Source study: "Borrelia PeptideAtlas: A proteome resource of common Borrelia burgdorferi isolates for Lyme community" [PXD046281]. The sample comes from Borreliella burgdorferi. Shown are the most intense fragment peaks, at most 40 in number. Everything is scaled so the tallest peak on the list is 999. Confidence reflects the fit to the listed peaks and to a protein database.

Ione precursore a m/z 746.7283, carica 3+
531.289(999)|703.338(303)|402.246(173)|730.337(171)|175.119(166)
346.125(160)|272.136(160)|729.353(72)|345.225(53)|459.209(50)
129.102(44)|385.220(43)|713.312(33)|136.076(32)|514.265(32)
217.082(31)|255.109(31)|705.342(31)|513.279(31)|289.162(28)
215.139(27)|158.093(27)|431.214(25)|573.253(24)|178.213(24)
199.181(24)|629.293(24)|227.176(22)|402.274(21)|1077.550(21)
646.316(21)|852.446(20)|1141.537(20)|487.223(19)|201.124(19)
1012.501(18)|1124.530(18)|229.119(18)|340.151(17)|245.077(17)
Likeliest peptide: no reliable match
Precursor neutral mass: 2237.163 Da